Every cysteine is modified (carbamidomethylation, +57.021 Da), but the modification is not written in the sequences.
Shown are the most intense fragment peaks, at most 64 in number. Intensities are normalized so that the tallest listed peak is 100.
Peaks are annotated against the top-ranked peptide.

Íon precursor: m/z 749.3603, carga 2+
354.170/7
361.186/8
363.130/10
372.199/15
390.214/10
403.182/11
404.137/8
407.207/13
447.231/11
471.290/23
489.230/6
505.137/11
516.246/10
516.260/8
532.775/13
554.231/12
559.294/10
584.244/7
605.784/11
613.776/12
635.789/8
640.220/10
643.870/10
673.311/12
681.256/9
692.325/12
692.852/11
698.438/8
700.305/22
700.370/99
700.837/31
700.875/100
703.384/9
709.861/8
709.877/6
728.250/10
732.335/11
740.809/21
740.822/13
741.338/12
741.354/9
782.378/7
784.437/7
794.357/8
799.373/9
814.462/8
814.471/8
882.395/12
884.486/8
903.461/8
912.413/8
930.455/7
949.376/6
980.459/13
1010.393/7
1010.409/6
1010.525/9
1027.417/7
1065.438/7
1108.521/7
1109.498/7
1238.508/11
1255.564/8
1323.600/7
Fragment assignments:
b3-18 372.20
b3 390.21
b4 447.23
y4 471.29
b5-98 516.26
b10-17(2+) 554.23
y12(2+) 692.33
parent-98(2+) 700.37
parent-98(2+)+i 700.88
y8 884.49
b9-17 1010.39
y10-98 1010.53
b9 1027.42
y10 1108.52
b11 1238.51
y11 1255.56
Possible peptides:
* NKFGS(ph)ADNIPNLK	secure
Mods: phosphorylation on S5 | Formula: C62H101N18O23P | Theoretical neutral mass: 1496.7025 Da | Precursor error: +2.4 ppm | Bond coverage: 7 of 12 | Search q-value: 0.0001 | Taxon: Homo sapiens | Precursor neutral mass: 1496.706 Da | Residues whose order the peaks leave open: A6-I9, P10-N11, L12-K13

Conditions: Sample origin: Homo sapiens. Conditions of this sample: strain: HEK293T; material: cell lysate; extract: TiO2 phosphopeptide enrichment; genotype: GFP only (control). Digest: trypsin.